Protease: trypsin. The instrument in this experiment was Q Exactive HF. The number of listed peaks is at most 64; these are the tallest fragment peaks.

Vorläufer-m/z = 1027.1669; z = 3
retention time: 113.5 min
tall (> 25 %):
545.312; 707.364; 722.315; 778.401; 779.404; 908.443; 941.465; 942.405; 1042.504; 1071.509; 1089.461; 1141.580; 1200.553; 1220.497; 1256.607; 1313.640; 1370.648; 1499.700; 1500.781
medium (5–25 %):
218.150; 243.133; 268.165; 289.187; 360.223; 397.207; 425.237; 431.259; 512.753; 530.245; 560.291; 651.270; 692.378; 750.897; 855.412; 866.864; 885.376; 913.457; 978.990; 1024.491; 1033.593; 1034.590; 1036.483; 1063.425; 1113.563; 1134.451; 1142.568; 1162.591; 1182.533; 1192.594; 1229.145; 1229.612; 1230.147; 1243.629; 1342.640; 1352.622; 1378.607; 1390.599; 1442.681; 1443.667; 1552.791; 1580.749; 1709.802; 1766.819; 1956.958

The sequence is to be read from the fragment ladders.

Precursor record: m/z 1027.1669 | charge 3+ | neutral mass 3078.479 Da.

The y series goes from the C-terminus, and its starting value is water plus a proton (19.018):
y2 218.150: +199.132 = perhaps A + K (order unknown)
y3 289.187: +71.037 = A
y4 360.223: +71.036 = A
y5 431.259: +71.036 = A
y6 545.312: +114.053 = N
y7 692.378: +147.066 = F
y8 779.404: +87.026 = S
y9 908.443: +129.039 = E
y10 1071.509: +163.066 = Y
y11 1200.553: +129.044 = E
y13 1442.681: +242.128 = perhaps E + L/I, or K + N (order unknown)
y14 1499.700: +57.019 = G
Difference between MH+ and the last y ion: 1579.79 = unidentified residues

The b series goes from the N-terminus, and its starting value is a proton (1.007):
b? 560.291: +559.284 = unidentified residues
b? 707.364: +147.073 = F
b? 778.401: +71.037 = A
b? 941.465: +163.064 = Y
b? 1042.504: +101.039 = T
b? 1141.580: +99.076 = V
b? 1256.607: +115.027 = D
b? 1313.640: +57.033 = G
b? 1370.648: +57.008 = G

Joining the ladders at b 1370.648 and y 1499.700: 210.15 = perhaps L/I + P (order unknown)

The steps fix [559.284]FAYTVDGG[210.15]G[242.128]EYESFNAAA[199.132], where a mass stands for residues that they leave open.

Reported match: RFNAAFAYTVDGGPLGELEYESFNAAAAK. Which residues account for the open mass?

The gap of 559.284 is RFNAA, calculated 559.287.
The gap of 210.15 is PL, calculated 210.137.
The gap of 242.128 is EL, calculated 242.127.
The gap of 199.132 is AK, calculated 199.132.
Peptide mass: 3078.472 Da (calculated).

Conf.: 0.99
Identified fragments:
218.150 y2+
243.133 internal EL
268.165 internal GPL
289.187 y3+
360.223 y4+
397.207 internal PLGE
431.259 y5+
512.753 b9-H2O++
545.312 y6+
560.291 b5+
692.378 y7+
707.364 b6+
778.401 b7+
779.404 y8+
855.412 y16++
908.443 y9+
941.465 b8+
1024.491 b9-H2O+
1042.504 b9+
1071.509 y10+
1141.580 b10+
1182.533 y11-H2O+
1200.553 y11+
1256.607 b11+
1313.640 b12+
1352.622 b13-H2O+
1370.648 b13+
1442.681 y13+
1499.700 y14+